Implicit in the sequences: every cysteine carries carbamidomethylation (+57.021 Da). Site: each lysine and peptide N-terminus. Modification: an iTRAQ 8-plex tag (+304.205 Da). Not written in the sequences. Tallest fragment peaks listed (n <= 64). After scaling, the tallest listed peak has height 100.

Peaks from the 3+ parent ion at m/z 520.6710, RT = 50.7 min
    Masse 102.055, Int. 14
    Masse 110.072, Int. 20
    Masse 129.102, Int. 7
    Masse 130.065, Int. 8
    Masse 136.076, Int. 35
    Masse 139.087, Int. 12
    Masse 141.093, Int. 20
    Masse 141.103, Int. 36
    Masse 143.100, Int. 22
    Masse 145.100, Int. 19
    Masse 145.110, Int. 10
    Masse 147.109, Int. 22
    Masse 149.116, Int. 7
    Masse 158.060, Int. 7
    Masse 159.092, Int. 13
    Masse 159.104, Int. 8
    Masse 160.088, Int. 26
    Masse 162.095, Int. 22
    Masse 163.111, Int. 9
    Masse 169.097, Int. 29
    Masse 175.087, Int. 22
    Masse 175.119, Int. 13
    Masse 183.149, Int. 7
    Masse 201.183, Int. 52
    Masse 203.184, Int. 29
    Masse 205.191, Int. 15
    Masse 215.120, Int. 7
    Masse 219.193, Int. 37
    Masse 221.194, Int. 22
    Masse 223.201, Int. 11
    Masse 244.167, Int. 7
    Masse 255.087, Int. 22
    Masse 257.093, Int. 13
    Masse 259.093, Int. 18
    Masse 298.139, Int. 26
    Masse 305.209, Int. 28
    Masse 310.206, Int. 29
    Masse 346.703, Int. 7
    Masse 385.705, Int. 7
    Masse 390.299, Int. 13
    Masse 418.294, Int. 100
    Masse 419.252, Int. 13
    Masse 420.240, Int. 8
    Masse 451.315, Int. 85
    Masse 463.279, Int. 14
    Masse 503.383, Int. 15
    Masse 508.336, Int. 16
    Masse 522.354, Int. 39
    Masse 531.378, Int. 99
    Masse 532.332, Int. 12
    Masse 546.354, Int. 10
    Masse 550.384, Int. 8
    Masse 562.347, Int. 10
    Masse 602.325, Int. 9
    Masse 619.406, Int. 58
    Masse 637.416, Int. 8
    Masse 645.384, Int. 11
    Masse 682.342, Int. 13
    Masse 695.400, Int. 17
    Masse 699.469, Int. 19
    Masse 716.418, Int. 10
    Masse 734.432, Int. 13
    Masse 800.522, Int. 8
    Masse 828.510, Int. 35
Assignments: {"y1 +K": 451.315, "y2 +A": 522.354, "y3 +P": 619.406, "y3(2+)": 310.206, "b1 +L": 418.294, "b2 +L": 531.378, "b4 +PA": 699.469, "b5 +E": 828.510, "a1": 390.299, "a2": 503.383, "int. PAE": 298.139, "E immonium": 102.055, "tag ion": 305.209}
Peptide: LLPAELPAK [firm, 99%]
Modifications: only the fixed ones | Intensity explained: 41% | Bond coverage: 7 of 8 | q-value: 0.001 | Source protein: DNA-dependent protein kinase catalytic subunit (PRKDC, P78527) | Location: 2900-2908 | Organism: Homo sapiens | Order not shown by the fragments: P3-A4

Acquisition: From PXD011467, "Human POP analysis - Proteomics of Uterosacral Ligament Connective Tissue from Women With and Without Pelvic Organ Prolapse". In terms of species, the sample is from Homo sapiens. Experimental condition: material: uterosacral ligament connective tissue. Digestion of the proteins employed trypsin. The spectra were recorded on Q Exactive.